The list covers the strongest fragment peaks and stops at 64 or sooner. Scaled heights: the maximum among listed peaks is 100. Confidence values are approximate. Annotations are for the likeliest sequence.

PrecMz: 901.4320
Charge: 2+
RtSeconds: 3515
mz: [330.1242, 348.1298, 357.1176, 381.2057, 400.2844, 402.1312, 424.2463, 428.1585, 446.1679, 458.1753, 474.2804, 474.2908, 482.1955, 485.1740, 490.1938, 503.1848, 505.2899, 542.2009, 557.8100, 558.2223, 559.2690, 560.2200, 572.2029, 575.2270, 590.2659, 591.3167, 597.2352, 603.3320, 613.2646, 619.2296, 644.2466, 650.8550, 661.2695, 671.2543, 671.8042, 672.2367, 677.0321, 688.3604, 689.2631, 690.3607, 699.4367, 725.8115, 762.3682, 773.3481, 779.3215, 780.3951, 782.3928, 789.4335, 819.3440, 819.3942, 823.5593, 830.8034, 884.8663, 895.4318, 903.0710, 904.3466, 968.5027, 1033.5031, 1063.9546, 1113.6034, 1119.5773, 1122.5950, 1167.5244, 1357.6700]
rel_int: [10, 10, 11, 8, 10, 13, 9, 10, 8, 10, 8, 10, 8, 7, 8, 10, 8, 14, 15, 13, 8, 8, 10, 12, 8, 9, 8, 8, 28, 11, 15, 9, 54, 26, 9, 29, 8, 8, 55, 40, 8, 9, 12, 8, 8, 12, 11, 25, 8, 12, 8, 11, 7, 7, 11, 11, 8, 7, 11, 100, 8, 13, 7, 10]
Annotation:
m/z 474.2908: y4
m/z 603.3320: y5
m/z 690.3607: y6
m/z 789.4335: y7
m/z 1113.6034: y10
m/z 446.1679: b4
m/z 503.1848: b5
m/z 689.2631: b6
m/z 357.1176: b3-H2O
m/z 428.1585: b4-H2O
m/z 485.1740: b5-H2O
m/z 671.2543: b6-H2O
m/z 672.2367: b6-NH3
m/z 661.2695: a6
Assignment: ENMAGWPQVVSEDIVK
Conf.: 90%
Modifications: none; Formula: C79H124N20O26S; Calculated monoisotopic mass: 1800.8716 Da; Cleavages seen: 7 of 15; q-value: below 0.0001; Precursor neutral mass: 1800.849 Da

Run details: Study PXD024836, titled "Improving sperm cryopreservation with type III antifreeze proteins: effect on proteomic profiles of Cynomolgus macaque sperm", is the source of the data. Sample conditions: organism: Macaca fascicularis; material: sperm. Protein cleavage by trypsin. Instrument for these spectra: timsTOF Pro.